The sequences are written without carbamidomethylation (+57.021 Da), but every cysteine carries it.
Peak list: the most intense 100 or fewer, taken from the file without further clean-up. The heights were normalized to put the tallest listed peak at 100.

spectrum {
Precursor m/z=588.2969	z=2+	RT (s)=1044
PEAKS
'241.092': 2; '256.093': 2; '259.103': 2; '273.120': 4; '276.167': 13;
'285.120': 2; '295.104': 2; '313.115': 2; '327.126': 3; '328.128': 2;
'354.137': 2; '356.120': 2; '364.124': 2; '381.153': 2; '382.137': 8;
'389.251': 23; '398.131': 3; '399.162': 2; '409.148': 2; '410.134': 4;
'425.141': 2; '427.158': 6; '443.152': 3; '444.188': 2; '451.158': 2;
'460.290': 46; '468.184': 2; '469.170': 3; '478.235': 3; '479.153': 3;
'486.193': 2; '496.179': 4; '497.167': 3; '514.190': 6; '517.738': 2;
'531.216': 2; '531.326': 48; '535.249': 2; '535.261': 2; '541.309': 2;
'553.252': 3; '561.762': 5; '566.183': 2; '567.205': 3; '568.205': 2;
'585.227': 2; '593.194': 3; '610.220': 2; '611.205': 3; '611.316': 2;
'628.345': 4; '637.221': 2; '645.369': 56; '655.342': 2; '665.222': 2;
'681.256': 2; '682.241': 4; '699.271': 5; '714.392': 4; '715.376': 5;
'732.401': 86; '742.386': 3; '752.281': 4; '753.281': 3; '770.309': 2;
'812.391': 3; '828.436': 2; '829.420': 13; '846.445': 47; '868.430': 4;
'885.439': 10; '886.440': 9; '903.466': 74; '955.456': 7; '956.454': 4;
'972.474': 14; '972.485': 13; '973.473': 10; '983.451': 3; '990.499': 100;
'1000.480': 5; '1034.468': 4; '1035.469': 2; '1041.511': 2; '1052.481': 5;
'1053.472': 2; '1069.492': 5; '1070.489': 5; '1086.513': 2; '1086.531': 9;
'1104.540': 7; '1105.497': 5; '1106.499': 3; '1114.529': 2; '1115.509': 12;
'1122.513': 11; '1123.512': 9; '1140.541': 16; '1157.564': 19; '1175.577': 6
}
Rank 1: ANSGNSNAAITR [very strong]
Calculated monoisotopic mass: 1174.5691 Da; Intensity explained: 67%; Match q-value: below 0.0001; Neutral mass: 1174.579 Da; Order not fixed by the main ion series: T11-R12
Peaks accounted for: 241.092 (int(NSG-H2O)); 256.093 (b3-NH3); 259.103 (int(NSG)); 273.120 (b3); 276.167 (y2); 313.115 (b4-NH3); 389.251 (y3); 427.158 (b5-NH3); 444.188 (b5); 460.290 (y4); 514.190 (b6-NH3); 531.216 (b6); 531.326 (y5); 628.345 (y6-NH3); 645.369 (y6); 699.271 (b8-NH3); 714.392 (y7-H2O); 715.376 (y7-NH3); 732.401 (y7); 770.309 (b9-NH3); 828.436 (y8-H2O); 829.420 (y8-NH3); 846.445 (y8); 903.466 (y9); 972.485 (y10-H2O); 983.451 (b11-H2O); 990.499 (y10); 1086.531 (y11-H2O); 1104.540 (y11); 1175.577 (p)

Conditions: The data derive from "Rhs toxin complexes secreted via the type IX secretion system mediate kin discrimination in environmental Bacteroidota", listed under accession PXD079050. Organism of origin: Chryseobacterium nematophagum. Recorded for this sample: material: culture supernatant (secreted proteins); genotype: wild type; time: overnight culture; extract: TCA precipitation. The digestion used trypsin. Mass spectrometer: timsTOF HT.